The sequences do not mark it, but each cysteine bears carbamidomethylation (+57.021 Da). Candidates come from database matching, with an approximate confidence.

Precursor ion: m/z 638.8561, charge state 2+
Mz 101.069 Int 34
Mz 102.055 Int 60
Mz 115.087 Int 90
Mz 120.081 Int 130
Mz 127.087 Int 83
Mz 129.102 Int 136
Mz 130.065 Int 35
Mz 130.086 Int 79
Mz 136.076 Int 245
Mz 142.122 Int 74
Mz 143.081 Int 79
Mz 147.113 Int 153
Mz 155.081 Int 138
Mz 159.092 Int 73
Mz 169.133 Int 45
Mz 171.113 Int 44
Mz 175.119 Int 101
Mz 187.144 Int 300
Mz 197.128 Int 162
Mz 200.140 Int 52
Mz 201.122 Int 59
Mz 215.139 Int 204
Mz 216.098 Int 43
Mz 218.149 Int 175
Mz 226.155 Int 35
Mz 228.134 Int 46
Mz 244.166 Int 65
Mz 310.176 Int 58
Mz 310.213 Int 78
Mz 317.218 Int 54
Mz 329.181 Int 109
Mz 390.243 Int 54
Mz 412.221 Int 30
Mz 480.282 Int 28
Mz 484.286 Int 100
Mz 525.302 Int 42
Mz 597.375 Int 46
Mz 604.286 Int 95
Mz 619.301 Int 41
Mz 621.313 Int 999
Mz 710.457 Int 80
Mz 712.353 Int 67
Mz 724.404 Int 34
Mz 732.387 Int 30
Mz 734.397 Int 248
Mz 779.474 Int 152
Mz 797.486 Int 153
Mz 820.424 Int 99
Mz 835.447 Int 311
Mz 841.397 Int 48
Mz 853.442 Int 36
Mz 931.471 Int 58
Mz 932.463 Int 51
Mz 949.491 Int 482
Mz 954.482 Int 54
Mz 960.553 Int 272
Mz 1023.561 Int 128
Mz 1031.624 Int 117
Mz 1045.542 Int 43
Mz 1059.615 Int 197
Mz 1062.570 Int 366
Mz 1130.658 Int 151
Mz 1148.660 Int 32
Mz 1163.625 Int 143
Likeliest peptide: ITLNTLPWYR - confident
PTMs: none
Mass error: +0.1 ppm
Explained intensity: 54%
Cleavages seen: 7 of 9
Neutral mass: 1275.698 Da
Specificity: one end was not made by the enzyme
Order not fixed by the main ion series: P7-Y9
Fragment assignments: 621.313 [y4] | 949.491 [y7] | 1062.570 [y8] | 835.447 [y6] | 187.144 [a2] | 734.397 [y5] | 136.076 [imm Y] | 215.139 [b2] | 197.128 [b2-H2O] | 1163.625 [y9] | 329.181 [int. TLN] | 175.119 [y1] | 604.286 [y4-NH3] | 310.213 [b3-H2O] | 159.092 [imm W] | 931.471 [y7-H2O] | 200.140 [int. LN-CO] | 932.463 [y7-NH3] | 228.134 [int. LN] | 216.098 [int. NT] | 1045.542 [y8-NH3] | 525.302 [b5-H2O]

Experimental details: Source organism: Sordaria macrospora. Experimental condition: strain: R19027 (wild type); genotype: wild type; genome: PRJNA391581; material: mycelium; time: 7 days; medium: BMM liquid medium; method: trypsin digestion, pH 8. Proteins were cut into peptides with trypsin.